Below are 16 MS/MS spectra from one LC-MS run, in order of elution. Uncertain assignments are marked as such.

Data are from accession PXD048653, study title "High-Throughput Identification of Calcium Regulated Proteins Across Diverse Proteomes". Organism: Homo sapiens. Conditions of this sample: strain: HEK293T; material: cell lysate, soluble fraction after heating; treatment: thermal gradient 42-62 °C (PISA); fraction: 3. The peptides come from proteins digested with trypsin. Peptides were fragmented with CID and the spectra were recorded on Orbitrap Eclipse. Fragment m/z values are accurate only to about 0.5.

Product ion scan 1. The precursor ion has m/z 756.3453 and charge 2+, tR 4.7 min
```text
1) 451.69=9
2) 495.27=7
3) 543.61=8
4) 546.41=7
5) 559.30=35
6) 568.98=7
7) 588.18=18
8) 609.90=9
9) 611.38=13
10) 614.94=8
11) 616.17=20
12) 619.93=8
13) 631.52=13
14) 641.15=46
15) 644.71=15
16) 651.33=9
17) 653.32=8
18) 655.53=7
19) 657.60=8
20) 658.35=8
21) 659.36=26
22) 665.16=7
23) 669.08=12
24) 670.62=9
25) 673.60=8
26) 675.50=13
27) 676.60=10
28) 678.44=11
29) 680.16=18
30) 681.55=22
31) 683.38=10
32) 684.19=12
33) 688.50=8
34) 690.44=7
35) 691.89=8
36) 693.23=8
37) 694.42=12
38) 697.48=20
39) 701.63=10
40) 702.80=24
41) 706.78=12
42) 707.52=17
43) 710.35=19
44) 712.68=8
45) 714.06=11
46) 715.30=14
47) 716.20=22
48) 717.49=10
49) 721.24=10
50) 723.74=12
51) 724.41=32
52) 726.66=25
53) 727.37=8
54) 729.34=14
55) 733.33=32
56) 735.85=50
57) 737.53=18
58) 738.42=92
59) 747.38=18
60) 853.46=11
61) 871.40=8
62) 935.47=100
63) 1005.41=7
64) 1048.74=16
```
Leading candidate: no confident match

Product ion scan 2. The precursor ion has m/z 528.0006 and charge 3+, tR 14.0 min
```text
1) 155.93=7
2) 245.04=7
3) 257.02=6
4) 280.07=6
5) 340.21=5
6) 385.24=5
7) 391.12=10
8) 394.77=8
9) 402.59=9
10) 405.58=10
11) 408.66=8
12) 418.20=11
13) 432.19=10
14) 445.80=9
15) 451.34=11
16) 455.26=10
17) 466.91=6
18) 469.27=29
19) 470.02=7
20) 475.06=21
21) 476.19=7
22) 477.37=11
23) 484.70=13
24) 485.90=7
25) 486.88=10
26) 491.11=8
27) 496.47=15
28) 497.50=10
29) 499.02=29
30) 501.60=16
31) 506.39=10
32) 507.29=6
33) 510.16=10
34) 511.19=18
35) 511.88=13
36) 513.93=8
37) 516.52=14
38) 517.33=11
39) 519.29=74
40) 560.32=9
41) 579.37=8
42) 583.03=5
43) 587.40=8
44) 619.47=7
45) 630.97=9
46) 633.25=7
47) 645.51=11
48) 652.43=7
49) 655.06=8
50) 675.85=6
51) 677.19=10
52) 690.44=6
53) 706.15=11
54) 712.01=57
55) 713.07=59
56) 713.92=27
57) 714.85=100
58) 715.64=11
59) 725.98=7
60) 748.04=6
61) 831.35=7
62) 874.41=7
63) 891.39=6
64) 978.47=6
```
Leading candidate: not identified

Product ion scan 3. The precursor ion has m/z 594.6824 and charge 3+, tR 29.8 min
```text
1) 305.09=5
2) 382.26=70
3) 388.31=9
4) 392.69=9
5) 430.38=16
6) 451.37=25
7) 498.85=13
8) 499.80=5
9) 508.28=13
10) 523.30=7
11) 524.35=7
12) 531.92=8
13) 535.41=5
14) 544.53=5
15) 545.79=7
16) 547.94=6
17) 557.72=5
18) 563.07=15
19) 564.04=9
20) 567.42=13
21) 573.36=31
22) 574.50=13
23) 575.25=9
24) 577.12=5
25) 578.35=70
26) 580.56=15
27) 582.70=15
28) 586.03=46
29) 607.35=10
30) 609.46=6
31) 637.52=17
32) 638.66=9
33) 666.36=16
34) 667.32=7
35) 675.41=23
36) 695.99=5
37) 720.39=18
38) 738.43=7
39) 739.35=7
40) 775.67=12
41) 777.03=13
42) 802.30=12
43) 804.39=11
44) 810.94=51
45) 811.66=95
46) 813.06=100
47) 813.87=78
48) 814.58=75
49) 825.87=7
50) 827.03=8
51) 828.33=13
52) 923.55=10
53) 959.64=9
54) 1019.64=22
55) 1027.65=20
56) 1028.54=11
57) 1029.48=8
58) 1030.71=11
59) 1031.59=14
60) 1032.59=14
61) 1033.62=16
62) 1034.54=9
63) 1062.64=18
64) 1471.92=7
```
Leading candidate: [TMTpro]-SNTLPSDVGRK[TMTpro]
Match probability: 55%
Not ruled out: none of these - 45%
Identified fragments:
382.26 y4^2
451.37 y1
531.92 y7^2
607.35 y2 or b3
666.36 b10^2
695.99 y10^2
720.39 b4
1019.64 b7
1062.64 y7

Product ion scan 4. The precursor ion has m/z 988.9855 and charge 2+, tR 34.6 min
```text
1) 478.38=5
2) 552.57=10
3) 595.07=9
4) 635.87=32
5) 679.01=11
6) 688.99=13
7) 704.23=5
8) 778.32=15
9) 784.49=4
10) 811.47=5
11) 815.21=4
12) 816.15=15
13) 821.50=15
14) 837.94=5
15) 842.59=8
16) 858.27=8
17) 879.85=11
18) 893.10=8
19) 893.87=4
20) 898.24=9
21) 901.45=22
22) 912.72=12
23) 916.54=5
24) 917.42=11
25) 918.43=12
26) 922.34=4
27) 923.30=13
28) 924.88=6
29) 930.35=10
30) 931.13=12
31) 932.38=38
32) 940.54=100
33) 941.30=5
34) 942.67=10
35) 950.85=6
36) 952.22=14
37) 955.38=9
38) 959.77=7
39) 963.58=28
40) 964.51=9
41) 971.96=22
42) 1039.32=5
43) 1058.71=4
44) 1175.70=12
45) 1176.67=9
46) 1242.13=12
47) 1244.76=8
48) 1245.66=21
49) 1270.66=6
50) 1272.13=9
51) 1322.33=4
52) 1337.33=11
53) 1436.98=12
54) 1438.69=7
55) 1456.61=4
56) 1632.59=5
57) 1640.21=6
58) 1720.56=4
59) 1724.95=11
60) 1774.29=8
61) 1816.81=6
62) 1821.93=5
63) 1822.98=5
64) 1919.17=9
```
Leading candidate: unassigned

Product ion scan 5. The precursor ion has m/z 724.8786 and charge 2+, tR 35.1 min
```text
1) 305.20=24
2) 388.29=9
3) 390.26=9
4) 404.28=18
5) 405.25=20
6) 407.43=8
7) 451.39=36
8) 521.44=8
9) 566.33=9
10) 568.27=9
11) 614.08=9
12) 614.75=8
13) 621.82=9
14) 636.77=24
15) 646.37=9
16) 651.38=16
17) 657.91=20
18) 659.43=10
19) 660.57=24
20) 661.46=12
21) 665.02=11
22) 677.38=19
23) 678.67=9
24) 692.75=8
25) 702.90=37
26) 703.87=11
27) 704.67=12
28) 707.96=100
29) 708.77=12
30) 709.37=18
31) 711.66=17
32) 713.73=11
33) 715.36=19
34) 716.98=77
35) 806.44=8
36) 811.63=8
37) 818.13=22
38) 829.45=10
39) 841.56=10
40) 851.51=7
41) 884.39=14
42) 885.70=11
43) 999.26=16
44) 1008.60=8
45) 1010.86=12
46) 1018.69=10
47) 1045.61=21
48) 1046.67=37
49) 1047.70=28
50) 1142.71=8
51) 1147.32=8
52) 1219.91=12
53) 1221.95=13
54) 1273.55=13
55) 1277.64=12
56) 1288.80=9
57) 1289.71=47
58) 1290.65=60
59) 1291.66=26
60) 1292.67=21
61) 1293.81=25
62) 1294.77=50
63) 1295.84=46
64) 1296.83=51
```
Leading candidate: unknown

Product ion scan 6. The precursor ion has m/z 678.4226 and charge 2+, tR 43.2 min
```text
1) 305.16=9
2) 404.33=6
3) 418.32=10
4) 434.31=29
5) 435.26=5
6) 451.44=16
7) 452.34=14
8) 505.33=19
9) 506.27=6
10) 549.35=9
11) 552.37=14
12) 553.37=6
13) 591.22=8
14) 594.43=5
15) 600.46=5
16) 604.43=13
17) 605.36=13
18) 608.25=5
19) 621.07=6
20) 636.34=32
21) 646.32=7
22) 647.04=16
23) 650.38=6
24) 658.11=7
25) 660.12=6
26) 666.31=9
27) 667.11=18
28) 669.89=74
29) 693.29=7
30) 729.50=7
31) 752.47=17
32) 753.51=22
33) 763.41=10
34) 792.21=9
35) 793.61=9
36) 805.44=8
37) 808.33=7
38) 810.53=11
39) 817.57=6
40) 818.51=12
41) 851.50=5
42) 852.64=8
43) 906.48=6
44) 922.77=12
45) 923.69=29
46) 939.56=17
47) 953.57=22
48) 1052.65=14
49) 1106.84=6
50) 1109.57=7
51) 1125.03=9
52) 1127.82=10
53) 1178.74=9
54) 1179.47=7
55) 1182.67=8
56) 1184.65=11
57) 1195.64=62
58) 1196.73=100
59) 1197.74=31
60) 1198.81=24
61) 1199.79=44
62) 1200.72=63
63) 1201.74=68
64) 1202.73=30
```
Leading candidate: [TMTpro]-EAVSLTK[TMTpro]
Match probability: 50%
Not ruled out: none of these - 50%
Identified fragments:
434.31 b1
435.26 b1 M+1
451.44 y1
505.33 b2
506.27 b2 M+1
552.37 y2
553.37 y2 M+1
604.43 b3
669.89 precursor-H2O^2
752.47 y4
851.50 y5
922.77 y6

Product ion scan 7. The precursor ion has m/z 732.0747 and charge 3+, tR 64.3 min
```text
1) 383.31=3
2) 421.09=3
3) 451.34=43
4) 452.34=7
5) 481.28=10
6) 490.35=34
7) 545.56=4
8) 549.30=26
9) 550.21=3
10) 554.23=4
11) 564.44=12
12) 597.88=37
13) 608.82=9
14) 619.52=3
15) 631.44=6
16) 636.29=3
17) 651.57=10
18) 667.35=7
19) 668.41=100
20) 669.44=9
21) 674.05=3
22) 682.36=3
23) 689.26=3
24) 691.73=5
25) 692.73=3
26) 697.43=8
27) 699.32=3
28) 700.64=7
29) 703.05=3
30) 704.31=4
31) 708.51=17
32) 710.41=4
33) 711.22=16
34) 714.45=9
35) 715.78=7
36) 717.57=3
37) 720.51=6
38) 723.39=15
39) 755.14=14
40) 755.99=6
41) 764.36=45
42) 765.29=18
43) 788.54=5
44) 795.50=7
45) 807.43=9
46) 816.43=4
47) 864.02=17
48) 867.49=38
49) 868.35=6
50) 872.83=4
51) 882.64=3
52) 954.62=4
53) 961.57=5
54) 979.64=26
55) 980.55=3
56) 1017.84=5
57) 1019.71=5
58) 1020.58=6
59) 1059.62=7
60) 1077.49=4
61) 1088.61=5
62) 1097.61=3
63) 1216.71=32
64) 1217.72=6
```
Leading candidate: no peptide assigned

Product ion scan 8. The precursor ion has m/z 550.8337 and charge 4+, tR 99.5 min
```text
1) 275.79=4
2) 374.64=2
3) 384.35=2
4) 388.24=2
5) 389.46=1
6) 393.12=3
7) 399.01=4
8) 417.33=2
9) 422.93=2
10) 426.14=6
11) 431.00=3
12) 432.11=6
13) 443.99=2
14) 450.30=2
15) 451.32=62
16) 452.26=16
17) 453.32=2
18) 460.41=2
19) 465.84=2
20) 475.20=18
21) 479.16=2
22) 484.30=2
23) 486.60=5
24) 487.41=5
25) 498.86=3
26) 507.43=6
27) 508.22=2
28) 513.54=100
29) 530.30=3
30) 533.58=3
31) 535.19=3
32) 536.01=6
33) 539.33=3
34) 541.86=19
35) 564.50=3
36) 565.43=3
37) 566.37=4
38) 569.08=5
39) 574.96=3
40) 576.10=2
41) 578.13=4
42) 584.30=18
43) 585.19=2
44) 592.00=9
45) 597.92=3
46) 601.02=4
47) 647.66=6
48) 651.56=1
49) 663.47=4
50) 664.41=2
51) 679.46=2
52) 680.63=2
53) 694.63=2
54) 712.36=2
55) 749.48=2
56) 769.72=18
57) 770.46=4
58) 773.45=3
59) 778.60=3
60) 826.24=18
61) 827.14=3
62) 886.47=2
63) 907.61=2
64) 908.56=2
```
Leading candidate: unassigned

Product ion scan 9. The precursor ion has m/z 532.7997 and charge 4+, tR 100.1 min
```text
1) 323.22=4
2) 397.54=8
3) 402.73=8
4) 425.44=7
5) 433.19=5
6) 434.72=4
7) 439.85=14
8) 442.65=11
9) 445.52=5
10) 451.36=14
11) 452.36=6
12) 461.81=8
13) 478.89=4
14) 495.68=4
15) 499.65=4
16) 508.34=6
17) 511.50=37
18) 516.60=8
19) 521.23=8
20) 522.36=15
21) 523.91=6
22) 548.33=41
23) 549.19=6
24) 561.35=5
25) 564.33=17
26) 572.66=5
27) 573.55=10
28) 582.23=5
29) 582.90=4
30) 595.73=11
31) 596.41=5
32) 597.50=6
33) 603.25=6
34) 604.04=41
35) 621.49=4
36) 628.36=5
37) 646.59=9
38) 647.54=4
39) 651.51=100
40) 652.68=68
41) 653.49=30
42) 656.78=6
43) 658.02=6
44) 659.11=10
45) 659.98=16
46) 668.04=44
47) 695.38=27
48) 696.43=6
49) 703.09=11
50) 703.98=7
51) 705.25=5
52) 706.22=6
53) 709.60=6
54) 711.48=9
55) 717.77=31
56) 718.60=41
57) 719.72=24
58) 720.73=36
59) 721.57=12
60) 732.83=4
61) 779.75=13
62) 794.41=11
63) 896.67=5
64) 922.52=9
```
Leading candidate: not identified

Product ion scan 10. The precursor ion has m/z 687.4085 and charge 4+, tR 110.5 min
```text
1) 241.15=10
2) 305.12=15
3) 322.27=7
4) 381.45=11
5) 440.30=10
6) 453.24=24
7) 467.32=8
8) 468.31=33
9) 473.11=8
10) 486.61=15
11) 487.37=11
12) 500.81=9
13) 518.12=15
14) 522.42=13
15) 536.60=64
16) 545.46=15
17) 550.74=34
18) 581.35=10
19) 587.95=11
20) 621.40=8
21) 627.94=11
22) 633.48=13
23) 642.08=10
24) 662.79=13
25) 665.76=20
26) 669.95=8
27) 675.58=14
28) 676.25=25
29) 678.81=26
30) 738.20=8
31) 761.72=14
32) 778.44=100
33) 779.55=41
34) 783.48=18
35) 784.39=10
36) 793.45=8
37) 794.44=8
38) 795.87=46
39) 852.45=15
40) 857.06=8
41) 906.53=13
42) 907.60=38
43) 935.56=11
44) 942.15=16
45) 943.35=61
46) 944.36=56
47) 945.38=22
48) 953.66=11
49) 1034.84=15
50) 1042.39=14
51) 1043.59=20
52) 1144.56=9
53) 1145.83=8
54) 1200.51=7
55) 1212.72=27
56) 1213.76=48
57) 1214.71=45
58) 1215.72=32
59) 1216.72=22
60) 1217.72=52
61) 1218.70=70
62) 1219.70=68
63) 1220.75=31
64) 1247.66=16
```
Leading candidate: unidentified

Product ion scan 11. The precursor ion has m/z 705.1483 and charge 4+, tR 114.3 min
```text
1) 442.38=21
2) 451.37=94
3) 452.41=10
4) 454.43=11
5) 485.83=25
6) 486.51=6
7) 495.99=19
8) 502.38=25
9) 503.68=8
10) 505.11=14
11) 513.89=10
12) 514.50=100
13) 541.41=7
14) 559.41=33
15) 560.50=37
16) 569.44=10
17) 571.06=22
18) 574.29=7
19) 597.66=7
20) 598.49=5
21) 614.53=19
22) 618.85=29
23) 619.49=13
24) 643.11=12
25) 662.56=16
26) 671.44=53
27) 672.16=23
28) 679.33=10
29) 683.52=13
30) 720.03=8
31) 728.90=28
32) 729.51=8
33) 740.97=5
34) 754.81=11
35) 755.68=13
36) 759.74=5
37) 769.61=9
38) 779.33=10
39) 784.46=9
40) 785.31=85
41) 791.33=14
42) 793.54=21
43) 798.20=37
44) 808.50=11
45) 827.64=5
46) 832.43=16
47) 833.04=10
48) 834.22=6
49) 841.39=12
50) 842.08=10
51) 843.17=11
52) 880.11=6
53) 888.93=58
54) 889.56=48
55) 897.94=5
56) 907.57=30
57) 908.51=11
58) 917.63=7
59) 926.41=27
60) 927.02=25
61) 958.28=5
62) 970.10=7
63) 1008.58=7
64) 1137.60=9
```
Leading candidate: none found

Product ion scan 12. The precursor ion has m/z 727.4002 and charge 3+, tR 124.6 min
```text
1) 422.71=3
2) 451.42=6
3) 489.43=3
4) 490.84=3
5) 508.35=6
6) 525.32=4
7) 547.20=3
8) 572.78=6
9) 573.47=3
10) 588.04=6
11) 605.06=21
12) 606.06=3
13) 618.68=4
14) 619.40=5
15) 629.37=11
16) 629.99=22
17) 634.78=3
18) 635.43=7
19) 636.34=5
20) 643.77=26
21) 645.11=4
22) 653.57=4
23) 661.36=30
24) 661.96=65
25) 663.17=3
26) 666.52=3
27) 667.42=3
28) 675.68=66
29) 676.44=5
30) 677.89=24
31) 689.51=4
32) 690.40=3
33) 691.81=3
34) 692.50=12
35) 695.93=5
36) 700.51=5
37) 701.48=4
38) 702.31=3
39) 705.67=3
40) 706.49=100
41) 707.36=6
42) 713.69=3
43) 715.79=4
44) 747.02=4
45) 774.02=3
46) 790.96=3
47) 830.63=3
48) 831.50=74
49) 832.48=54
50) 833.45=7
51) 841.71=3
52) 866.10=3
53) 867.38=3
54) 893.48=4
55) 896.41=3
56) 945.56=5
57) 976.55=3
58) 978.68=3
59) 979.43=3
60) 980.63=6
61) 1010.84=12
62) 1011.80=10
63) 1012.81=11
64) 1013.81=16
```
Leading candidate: unassigned

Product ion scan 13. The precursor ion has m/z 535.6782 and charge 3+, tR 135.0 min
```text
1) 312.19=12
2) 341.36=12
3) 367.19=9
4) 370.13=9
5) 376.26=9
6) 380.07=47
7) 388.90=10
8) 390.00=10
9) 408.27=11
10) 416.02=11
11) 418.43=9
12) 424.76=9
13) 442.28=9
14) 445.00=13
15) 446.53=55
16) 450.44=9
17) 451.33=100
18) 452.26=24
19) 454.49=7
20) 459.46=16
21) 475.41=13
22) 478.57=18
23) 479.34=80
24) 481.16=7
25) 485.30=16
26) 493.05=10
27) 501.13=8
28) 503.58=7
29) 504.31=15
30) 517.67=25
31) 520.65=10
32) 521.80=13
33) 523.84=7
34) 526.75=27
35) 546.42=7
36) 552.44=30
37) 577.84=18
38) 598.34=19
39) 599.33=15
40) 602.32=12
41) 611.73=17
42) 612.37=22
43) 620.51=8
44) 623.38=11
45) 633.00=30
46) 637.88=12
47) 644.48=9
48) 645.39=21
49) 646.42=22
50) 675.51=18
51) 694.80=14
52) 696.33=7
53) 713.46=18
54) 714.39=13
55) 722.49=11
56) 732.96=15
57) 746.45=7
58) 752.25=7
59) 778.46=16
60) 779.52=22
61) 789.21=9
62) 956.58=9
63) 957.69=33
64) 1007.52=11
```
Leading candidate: unassigned

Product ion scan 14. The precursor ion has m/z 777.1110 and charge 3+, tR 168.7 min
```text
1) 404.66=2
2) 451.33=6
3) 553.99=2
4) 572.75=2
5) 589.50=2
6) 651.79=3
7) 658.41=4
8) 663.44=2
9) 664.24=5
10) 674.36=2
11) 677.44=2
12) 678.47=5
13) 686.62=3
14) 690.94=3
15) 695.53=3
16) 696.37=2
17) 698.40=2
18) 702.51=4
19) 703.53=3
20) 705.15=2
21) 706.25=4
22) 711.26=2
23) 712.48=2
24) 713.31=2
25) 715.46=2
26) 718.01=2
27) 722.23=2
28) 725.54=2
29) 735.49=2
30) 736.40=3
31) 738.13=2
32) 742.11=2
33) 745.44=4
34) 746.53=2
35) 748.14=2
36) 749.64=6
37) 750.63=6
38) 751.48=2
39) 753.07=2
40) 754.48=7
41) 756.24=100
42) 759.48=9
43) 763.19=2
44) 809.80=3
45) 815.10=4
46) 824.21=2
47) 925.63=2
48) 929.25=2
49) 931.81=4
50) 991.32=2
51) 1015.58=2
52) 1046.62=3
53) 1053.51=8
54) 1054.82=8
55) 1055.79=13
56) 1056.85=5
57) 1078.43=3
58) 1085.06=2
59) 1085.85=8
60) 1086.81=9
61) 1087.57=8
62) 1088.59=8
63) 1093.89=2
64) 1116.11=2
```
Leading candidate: [TMTpro]-VANIIAEVAK[TMTpro]NEFM[Oxidation]R
Match probability: 60%
Not ruled out: none of these - 40%
Identified fragments:
702.51 b4
712.48 y5

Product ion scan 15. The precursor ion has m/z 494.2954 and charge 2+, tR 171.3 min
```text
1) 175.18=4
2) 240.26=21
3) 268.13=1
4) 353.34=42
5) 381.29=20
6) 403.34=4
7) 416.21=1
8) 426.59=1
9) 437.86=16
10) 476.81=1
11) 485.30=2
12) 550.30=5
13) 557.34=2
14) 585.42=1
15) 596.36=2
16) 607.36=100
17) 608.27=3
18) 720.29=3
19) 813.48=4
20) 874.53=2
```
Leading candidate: not identified

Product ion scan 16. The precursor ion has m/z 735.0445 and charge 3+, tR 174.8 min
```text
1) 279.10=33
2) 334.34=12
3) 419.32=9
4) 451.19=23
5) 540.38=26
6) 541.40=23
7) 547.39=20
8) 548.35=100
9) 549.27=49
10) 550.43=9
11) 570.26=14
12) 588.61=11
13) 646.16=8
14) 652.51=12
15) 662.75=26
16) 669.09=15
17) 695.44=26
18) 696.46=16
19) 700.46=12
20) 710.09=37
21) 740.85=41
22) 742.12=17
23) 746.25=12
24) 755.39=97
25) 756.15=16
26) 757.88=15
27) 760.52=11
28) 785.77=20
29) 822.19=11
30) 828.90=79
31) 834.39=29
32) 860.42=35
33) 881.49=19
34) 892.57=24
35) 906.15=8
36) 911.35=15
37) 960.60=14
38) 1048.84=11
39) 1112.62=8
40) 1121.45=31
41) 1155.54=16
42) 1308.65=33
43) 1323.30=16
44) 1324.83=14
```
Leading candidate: no peptide assigned